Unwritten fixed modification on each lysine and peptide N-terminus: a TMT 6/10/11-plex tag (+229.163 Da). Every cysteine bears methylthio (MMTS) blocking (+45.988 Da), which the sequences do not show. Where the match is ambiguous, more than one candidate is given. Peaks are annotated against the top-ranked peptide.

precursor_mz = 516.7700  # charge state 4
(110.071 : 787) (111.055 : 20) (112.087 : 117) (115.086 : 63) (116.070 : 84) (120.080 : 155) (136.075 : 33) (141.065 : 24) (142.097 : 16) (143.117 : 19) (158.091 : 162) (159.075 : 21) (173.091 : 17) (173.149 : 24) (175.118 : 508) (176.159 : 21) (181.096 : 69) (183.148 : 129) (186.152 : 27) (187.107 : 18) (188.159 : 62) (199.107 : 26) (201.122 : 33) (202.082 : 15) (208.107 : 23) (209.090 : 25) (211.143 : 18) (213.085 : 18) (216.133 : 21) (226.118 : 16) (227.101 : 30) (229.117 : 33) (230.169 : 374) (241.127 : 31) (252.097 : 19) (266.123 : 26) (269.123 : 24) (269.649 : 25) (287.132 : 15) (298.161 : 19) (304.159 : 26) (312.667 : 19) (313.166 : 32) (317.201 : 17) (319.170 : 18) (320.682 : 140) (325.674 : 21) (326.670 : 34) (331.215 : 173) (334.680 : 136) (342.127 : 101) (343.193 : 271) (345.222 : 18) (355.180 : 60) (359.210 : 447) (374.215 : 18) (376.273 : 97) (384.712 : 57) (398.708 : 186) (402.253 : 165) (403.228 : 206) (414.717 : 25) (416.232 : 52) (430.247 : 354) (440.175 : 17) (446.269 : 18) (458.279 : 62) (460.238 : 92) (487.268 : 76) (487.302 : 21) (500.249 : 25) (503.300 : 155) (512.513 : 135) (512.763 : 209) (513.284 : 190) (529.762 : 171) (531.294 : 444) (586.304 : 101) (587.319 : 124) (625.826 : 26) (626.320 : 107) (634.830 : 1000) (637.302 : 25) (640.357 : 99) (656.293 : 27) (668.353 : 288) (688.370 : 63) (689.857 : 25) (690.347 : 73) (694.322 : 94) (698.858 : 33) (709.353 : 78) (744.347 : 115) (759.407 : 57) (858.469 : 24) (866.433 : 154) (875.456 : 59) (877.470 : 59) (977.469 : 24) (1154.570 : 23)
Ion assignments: y1 +R (175.118); y2 +E (304.159); y3 +V (403.228); y6 +PED (744.347); y9(2+) +GTR (529.762); y10(2+) +L (586.304); y11(2+) +P (634.830); y12(2+) +Q (698.858); b1 +E (359.210); b2 +A (430.247); b3 +T (531.294); b4 +H (668.353); b4(2+) (334.680); b5(2+) +Q (398.708); y1-17 (158.091); y2-17 (287.132); y4-18 (500.249); y10-17 (1154.570); y11-18(2+) (625.826); y11-17(2+) (626.320); y12-18(2+) (689.857); y12-17(2+) (690.347); b3-18 (513.284); b4-18(2+) (325.674); b6-18 (875.456); a1 (331.215); a2 (402.253); a3 (503.300); a4 (640.357); precursor-17(4+) (512.513); internal GT-18 (141.065); internal GT (159.075); internal AT (173.091); internal PL-28 (183.148); internal PE-28 (199.107); internal VE-28 (201.122); internal PE-18 (209.090); internal PL (211.143); internal QP (226.118); internal PE (227.101); internal VE (229.117); internal HQ (266.123); internal PED (342.127); H immonium (110.071); R-17 immonium (112.087); tag ion (230.169); precursor-17(4+) isotope (512.763)
Top hit: EATHQPLGTRPEDVER (confidence 0.99)
Mods: only the fixed ones; Explained intensity: 74%; Backbone bonds with an ion: 11 of 15; From protein: Microtubule-associated protein tau (Mapt, P19332); Residues: 164-179; Taxon: Rattus norvegicus; Observed mass: 2063.051 Da

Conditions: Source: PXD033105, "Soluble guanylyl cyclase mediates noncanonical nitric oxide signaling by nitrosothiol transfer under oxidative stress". The study covers Mus musculus and Rattus norvegicus. Protease: trypsin. The data come from Q Exactive HF.